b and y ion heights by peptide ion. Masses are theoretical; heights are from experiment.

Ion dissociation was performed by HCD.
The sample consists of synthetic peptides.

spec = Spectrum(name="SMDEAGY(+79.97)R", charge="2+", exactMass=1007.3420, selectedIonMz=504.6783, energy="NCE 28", ms2={
    175.119: (3.0, "y1"),
    219.080: (18.0, "b2"),
    334.107: (13.0, "b3"),
    418.149: (2.0, "y2"),
    461.162: (3.0, "y7(2+)"),
    463.149: (2.0, "b4"),
    475.170: (29.0, "y3"),
    546.207: (42.0, "y4"),
    675.250: (20.0, "y5"),
    790.277: (100.0, "y6"),
    921.317: (1.0, "y7")
})

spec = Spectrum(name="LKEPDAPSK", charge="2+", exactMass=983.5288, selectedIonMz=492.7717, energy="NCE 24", ms2={
    147.113: (2.0, "y1"),
    234.145: (1.0, "y2"),
    242.186: (47.0, "b2"),
    331.198: (9.0, "y3"),
    371.229: (40.0, "b3"),
    402.235: (21.0, "y4"),
    436.230: (31.0, "y8(2+)"),
    517.262: (2.0, "y5"),
    583.309: (9.0, "b5"),
    614.314: (82.0, "y6"),
    654.346: (3.0, "b6"),
    743.357: (100.0, "y7"),
    838.430: (2.0, "b8"),
    871.452: (3.0, "y8")
})

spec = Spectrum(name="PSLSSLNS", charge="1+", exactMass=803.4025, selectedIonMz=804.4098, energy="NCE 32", ms2={
    185.092: (69.0, "b2"),
    220.093: (39.0, "y2"),
    298.176: (52.0, "b3"),
    333.177: (8.0, "y3"),
    385.208: (100.0, "b4"),
    472.240: (36.0, "b5"),
    507.241: (12.0, "y5"),
    585.324: (32.0, "b6"),
    620.325: (15.0, "y6"),
    699.367: (44.0, "b7"),
    707.357: (10.0, "y7")
})

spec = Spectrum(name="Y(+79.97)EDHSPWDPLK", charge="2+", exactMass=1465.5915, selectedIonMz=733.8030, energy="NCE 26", ms2={
    147.113: (31.0, "y1"),
    357.250: (100.0, "y3"),
    373.080: (4.0, "b2"),
    472.277: (5.0, "y4"),
    547.767: (7.0, "y9(2+)"),
    625.165: (12.0, "b4"),
    712.197: (18.0, "b5"),
    755.409: (21.0, "y6"),
    842.441: (17.0, "y7"),
    995.329: (6.0, "b7"),
    1110.356: (91.0, "b8"),
    1320.493: (17.0, "b10")
})

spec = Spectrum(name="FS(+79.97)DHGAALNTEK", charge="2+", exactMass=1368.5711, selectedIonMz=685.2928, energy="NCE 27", ms2={
    147.113: (30.0, "y1"),
    276.155: (15.0, "y2"),
    377.203: (18.0, "y3"),
    470.746: (89.0, "y9(2+)"),
    491.246: (22.0, "y4"),
    528.259: (23.0, "y10(2+)"),
    604.330: (17.0, "y5"),
    675.367: (28.0, "y6"),
    746.404: (21.0, "y7"),
    803.426: (100.0, "y8"),
    940.485: (22.0, "y9")
})

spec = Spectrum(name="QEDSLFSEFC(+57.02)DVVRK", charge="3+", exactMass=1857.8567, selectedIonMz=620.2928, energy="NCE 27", ms2={
    147.113: (6.0, "y1"),
    251.179: (2.0, "y4(2+)"),
    258.108: (4.0, "b2"),
    303.214: (3.0, "y2"),
    388.708: (5.0, "y6(2+)"),
    402.282: (3.0, "y3"),
    462.242: (11.0, "y7(2+)"),
    501.351: (5.0, "y4"),
    526.763: (8.0, "y8(2+)"),
    570.279: (46.0, "y9(2+)"),
    616.378: (10.0, "y5"),
    643.814: (100.0, "y10(2+)"),
    700.356: (29.0, "y11(2+)"),
    720.320: (1.0, "b6"),
    743.872: (18.0, "y12(2+)"),
    776.408: (16.0, "y6"),
    801.385: (36.0, "y13(2+)"),
    856.883: (2.0, "b14(2+)"),
    865.906: (7.0, "y14(2+)"),
    923.477: (8.0, "y7"),
    1052.519: (4.0, "y8"),
    1139.551: (6.0, "y9")
})

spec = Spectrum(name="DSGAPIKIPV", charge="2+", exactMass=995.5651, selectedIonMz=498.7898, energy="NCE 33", ms2={
    118.086: (2.1, "y1"),
    203.066: (14.4, "b2"),
    215.139: (100.0, "y2"),
    260.088: (56.7, "b3"),
    328.223: (7.2, "y3"),
    331.125: (23.7, "b4"),
    333.731: (45.4, "y6(2+)"),
    428.178: (5.2, "b5"),
    456.318: (8.2, "y4"),
    541.262: (7.2, "b6"),
    569.402: (3.1, "y5"),
    666.455: (18.6, "y6"),
    669.357: (6.2, "b7"),
    782.441: (27.8, "b8")
})

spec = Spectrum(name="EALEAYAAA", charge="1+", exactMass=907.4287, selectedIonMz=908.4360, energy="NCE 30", ms2={
    161.092: (9.0, "y2"),
    201.087: (56.0, "b2"),
    232.129: (6.0, "y3"),
    314.171: (100.0, "b3"),
    395.193: (9.0, "y4"),
    443.214: (28.0, "b4"),
    514.251: (42.0, "b5"),
    677.314: (28.0, "b6"),
    748.351: (16.0, "b7"),
    819.388: (5.0, "b8")
})